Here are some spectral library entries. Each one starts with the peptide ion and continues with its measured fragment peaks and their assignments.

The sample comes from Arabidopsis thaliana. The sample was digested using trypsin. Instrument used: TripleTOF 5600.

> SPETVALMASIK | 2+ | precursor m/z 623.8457
175.117 0.17;
185.088 0.28;
203.094 0.17;
213.100 0.17;
227.127 0.35;
271.123 0.24;
296.118 0.28 b3-H2O;
312.113 0.17;
314.125 0.28;
326.102 0.22;
328.159 0.28;
397.158 0.28;
400.169 0.18;
415.194 0.44;
418.280 0.17;
496.236 0.22 b5-H2O;
514.252 0.28 b5;
527.278 0.24;
549.308 0.44 y5;
580.303 0.24;
582.353 0.17;
606.290 0.17;
614.848 0.22;
641.336 0.17;
644.371 0.22 y6-H2O;
645.395 0.24;
662.402 0.45 y6;
670.286 0.18;
692.352 0.17;
698.404 0.25;
733.434 0.99 y7;
811.408 0.13 b8-H2O;
832.495 0.55 y8;
833.459 0.58;
872.518 0.13;
882.438 0.22 b9-H2O;
885.468 0.22;
912.472 0.11;
915.550 0.11 y9-H2O;
919.540 0.11;
925.480 0.11;
933.535 1.00 y9;
935.374 0.17;
951.500 0.11;
978.463 0.11;
1031.459 0.28;
1044.578 0.17 y10-H2O;
1062.596 0.72 y10;
1085.485 0.11;
1141.600 0.17;
1246.677 0.94 parent;
1658.818 0.17
ID confidence: 99%